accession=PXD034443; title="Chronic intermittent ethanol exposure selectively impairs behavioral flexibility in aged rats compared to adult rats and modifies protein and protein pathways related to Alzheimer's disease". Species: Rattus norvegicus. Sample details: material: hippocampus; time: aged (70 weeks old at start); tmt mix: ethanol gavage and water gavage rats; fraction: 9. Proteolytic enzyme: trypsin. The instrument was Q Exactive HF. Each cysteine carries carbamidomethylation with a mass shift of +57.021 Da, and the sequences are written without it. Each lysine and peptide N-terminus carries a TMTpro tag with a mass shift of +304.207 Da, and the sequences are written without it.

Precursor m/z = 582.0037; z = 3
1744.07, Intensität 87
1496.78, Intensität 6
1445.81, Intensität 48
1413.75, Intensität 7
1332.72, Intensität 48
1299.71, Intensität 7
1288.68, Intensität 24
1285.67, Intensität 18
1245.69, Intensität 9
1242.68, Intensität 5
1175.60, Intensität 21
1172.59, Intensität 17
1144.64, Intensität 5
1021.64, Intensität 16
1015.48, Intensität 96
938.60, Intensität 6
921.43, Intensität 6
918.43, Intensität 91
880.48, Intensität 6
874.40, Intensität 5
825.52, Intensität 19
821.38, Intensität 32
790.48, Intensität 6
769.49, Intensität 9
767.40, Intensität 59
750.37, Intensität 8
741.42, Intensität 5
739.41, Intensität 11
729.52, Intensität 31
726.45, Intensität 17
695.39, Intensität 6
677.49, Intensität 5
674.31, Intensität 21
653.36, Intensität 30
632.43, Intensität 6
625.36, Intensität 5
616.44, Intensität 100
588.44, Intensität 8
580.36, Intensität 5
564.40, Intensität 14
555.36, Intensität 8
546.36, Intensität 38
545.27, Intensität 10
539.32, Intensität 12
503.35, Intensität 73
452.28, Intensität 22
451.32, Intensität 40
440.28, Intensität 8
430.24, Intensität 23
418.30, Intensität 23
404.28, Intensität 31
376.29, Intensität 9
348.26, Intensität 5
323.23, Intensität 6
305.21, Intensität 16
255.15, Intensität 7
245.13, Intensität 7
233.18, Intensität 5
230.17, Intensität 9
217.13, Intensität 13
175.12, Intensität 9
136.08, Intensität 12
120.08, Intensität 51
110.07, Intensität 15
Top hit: VVIIPPFEDGTPR
Certainty: firm
Calculated mass: 1742.9892 Da
Bonds covered: 10 of 12
From protein: Signal-induced proliferation-associated 1 like 3 (Sipa1l3, F1LYG2)
Residues: 1029-1041
Labelled peaks:
1744.07, Intensität 87 = unassigned
1496.78, Intensität 6 = unassigned
1445.81, Intensität 48 = unassigned
1413.75, Intensität 7 = unassigned
1332.72, Intensität 48 = unassigned
1299.71, Intensität 7 = unassigned
1288.68, Intensität 24 = unassigned
1285.67, Intensität 18 = unassigned
1245.69, Intensität 9 = unassigned
1242.68, Intensität 5 = unassigned
1175.60, Intensität 21 = unassigned
1172.59, Intensität 17 = unassigned
1144.64, Intensität 5 = unassigned
1021.64, Intensität 16 = unassigned
1015.48, Intensität 96 = y(9)
938.60, Intensität 6 = unassigned
921.43, Intensität 6 = unassigned
918.43, Intensität 91 = y(8)
880.48, Intensität 6 = unassigned
874.40, Intensität 5 = unassigned
825.52, Intensität 19 = unassigned
821.38, Intensität 32 = y(7)
790.48, Intensität 6 = unassigned
769.49, Intensität 9 = unassigned
767.40, Intensität 59 = unassigned
750.37, Intensität 8 = unassigned
741.42, Intensität 5 = unassigned
739.41, Intensität 11 = unassigned
729.52, Intensität 31 = b(4)
726.45, Intensität 17 = unassigned
695.39, Intensität 6 = unassigned
677.49, Intensität 5 = unassigned
674.31, Intensität 21 = y(6)
653.36, Intensität 30 = unassigned
632.43, Intensität 6 = unassigned
625.36, Intensität 5 = unassigned
616.44, Intensität 100 = b(3)
588.44, Intensität 8 = a(3)
580.36, Intensität 5 = unassigned
564.40, Intensität 14 = unassigned
555.36, Intensität 8 = unassigned
546.36, Intensität 38 = unassigned
545.27, Intensität 10 = y(5)
539.32, Intensität 12 = unassigned
503.35, Intensität 73 = b(2)
452.28, Intensität 22 = unassigned
451.32, Intensität 40 = unassigned
440.28, Intensität 8 = unassigned
430.24, Intensität 23 = y(4)
418.30, Intensität 23 = unassigned
404.28, Intensität 31 = b(1)
376.29, Intensität 9 = a(1)
348.26, Intensität 5 = unassigned
323.23, Intensität 6 = unassigned
305.21, Intensität 16 = tag ion
255.15, Intensität 7 = y(2)-NH3
245.13, Intensität 7 = int. PF
233.18, Intensität 5 = unassigned
230.17, Intensität 9 = unassigned
217.13, Intensität 13 = int. PF-CO
175.12, Intensität 9 = y(1)
136.08, Intensität 12 = unassigned
120.08, Intensität 51 = F immonium
110.07, Intensität 15 = unassigned